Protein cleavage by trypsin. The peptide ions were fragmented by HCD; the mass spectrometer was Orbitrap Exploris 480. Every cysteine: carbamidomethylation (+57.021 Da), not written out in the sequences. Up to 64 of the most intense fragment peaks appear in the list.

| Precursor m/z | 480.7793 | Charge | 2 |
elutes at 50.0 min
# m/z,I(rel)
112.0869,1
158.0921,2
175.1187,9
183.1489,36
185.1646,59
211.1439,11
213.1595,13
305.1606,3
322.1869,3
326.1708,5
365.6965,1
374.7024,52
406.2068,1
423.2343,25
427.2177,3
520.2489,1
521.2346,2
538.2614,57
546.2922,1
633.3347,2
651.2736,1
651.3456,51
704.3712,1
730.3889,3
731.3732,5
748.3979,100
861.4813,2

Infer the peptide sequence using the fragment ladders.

The precursor's neutral mass is 959.544 Da, given m/z 480.7793 and charge 2+.

The y ladder begins at 19.018 (water plus a proton) and is read from the C-terminus:
y1 175.1187: +156.1009 = R
y2 322.1869: +147.0682 = F
y3 423.2343: +101.0474 = T
y4 538.2614: +115.0271 = D
y5 651.3456: +113.0842 = L/I
y6 748.3979: +97.0523 = P
y7 861.4813: +113.0834 = L/I
Spacing between the final y ion and MH+: 99.07 = V

Answer: the peptide is VLPLDTFR, with calculated mass 959.544 Da. These steps cannot tell L from I.

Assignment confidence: 99%
Fragment assignments: 112.0869: immonium R-NH3, 158.0921: y1-NH3, 175.1187: y1, 183.1489: int LP-CO, 185.1646: a2, 211.1439: int LP, 213.1595: b2, 305.1606: y2-NH3, 322.1869: y2, 326.1708: int PLD, 365.6965: y6-H2O^2+, 374.7024: y6^2+, 406.2068: y3-NH3, 423.2343: y3, 427.2177: int PLDT, 520.2489: y4-H2O, 521.2346: y4-NH3, 538.2614: y4, 633.3347: y5-H2O, 651.3456: y5, 730.3889: y6-H2O, 731.3732: y6-NH3, 748.3979: y6, 861.4813: y7